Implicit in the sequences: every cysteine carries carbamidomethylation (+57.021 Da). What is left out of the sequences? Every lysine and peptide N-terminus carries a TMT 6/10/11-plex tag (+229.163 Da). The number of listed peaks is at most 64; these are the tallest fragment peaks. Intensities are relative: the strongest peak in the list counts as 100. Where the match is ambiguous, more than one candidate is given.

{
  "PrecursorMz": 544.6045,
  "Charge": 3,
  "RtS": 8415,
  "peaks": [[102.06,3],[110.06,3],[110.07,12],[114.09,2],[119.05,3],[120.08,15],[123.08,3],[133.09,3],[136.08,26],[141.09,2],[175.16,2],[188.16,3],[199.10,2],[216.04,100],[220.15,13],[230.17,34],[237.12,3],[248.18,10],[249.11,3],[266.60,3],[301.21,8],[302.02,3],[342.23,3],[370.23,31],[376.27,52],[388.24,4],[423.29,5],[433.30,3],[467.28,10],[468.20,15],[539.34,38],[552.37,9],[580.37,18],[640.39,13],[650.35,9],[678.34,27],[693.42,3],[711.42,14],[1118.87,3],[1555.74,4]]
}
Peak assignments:
mz,ion
376.27,y1
539.34,y2
640.39,y3
711.42,y4
301.21,b1
468.20,b2
678.34,b4
693.42,y4-18
370.23,b2-98
467.28,b3-98
580.37,b4-98
650.35,a4
136.08,imm Y
216.04,imm Y(ph)
230.17,whole tag
Assignment: AS[Phospho]PLY[Phospho]ATYK, probability 0.99
Modified residues: phosphorylation on S2 and phosphorylation on Y5; Molecular formula: C64[13C]8H114N12[15N]2O24P2; Theoretical neutral mass: 1630.7815 Da; Precursor error: +6.2 ppm; Explained intensity: 77%; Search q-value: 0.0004; Protein: Brain-enriched guanylate kinase-associated protein (Begain, Q68EF6); Residues: 472-480; Taxon: Mus musculus; Residues whose order the peaks leave open: P3-L4

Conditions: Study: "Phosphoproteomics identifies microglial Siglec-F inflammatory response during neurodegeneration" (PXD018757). The sample was taken from Mus musculus. Sample details: method: TMT labelled, phosphopeptide enrichment, LC-MS/MS; extract: phosphotyrosine enrichment. The proteins had been digested by trypsin. Frag. method: HCD.